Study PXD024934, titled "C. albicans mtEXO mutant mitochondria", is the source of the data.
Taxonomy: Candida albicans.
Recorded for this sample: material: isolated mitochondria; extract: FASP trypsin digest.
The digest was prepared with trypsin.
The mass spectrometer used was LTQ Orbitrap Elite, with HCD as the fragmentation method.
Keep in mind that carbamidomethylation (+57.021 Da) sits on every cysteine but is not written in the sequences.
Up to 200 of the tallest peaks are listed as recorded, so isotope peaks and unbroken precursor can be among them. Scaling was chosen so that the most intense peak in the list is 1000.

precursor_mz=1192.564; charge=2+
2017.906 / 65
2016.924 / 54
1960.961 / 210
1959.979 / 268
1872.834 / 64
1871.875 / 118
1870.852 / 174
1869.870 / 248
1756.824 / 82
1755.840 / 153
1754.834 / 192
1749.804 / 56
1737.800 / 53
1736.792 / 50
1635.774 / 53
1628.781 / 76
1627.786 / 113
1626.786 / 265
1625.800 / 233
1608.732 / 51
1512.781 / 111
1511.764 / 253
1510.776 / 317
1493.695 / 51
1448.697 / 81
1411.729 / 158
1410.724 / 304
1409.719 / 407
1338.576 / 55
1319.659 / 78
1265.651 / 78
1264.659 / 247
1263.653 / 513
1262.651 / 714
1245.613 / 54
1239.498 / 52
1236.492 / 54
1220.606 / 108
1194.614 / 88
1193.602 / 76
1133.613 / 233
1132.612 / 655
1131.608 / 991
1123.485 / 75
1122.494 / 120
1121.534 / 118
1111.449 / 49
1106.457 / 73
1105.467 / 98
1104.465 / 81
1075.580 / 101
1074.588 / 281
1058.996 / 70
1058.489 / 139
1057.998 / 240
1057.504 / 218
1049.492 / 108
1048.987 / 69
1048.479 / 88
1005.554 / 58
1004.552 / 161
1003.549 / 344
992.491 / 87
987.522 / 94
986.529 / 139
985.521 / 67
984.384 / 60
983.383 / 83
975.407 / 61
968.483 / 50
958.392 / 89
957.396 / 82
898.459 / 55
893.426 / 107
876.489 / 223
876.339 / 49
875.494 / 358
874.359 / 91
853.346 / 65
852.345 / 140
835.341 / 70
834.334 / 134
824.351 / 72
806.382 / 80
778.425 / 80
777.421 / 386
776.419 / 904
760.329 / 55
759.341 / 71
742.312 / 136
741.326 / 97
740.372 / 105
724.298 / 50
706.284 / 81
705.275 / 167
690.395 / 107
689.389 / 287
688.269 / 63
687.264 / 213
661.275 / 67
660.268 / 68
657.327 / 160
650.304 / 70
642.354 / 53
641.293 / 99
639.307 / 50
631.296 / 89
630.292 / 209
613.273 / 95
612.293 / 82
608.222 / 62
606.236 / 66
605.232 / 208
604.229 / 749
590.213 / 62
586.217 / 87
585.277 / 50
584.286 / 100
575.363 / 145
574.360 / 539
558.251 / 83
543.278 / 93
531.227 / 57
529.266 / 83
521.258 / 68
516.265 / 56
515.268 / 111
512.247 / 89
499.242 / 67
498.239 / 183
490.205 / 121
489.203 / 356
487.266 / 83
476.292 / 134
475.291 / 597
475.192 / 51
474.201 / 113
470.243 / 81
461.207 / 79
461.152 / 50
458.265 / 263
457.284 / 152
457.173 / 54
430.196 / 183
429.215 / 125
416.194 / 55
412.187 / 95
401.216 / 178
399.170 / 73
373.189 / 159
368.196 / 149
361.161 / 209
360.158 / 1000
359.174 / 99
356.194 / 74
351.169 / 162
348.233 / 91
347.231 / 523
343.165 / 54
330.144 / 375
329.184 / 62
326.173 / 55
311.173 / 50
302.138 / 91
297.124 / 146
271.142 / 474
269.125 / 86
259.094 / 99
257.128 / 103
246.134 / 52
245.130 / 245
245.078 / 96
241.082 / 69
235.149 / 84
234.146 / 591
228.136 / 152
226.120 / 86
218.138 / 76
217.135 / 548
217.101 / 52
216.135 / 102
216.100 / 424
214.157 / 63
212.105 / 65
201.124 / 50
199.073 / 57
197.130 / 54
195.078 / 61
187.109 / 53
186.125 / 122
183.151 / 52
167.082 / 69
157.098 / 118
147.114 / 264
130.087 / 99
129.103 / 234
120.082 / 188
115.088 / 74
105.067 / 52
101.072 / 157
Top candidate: VGNPFDEDTFMGAQVSDVQLSK (0.99)
Intensity explained: 67%; Bond coverage: 20 of 21; Protein match: Aldehyde dehydrogenase (NAD(P)(+)) (ALD5, A0A1D8PGT5); Position in protein: 331-352; Stretches of unproven order: V1-G2
Annotation:
internal-PFD: 360.158
y11: 1131.608
y7: 776.419
internal-PFDED: 604.229
y12: 1262.651
y11+i: 1132.612
y4: 475.291
y2: 234.146
internal-PF-28: 217.135
y5: 574.360
y3: 347.231
y12+i: 1263.653
b3: 271.142
y13: 1409.719
y7+i: 777.421
y8: 875.494
internal-PFDE: 489.203
y9: 1003.549
y14: 1510.776
y13+i: 1410.724
y6: 689.389
y10: 1074.588
y1: 147.114
y4-17: 458.265
y17: 1869.870
y12+2i: 1264.659
internal-PF: 245.130
y19^2+i: 1057.998
a2: 129.103
y11+2i: 1133.613
y15: 1625.800
y19^2: 1057.504
internal-PFD+i: 361.161
b6: 630.292
internal-PFDED+i: 605.232
y16: 1754.834
Imm-F: 120.082
internal-QVSD: 430.196
b5-17: 498.239
internal-PFDEDT: 705.275
b4-17: 351.169
y9+i: 1004.552
y13+2i: 1411.729
Imm-Q: 101.072
y16+i: 1755.840
y4-18: 457.284
internal-QV: 228.136
b4: 368.196
y5+i: 575.363
y9-17: 986.529
b7-17: 742.312
y4+i: 476.292
internal-PFDE+i: 490.205
b2: 157.098
internal-NPFD: 474.201
b5: 515.268
y6+i: 690.395
internal-GAQ: 257.128
y2-18: 216.135
y1-17: 130.087
internal-NPF: 359.174
b10-18+i: 1105.467
b7-18: 741.326
internal-DE: 245.078
internal-VSD: 302.138
y3+i: 348.233
b8: 874.359
b6+i: 631.296
b9-17: 958.392
internal-GNP: 269.125
y2+i: 235.149
b9-18: 957.396
b10-18: 1104.465
internal-PFDEDT+i: 706.284
y7+2i: 778.425
internal-PF-28+i: 218.138
internal-GAQV: 356.194
b7: 759.341
b5-17+i: 499.242
internal-PFDED+2i: 606.236
internal-NP: 212.105
internal-QLS: 329.184
b9: 975.407
y9+2i: 1005.554
internal-GNPF: 416.194
y12-17: 1245.613
b11-17: 1236.492
internal-DVQ: 343.165
y18: 2016.924
internal-VS: 187.109
internal-PF+i: 246.134
internal-QLS-18: 311.173
internal-LS: 201.124
internal-DEDT: 461.152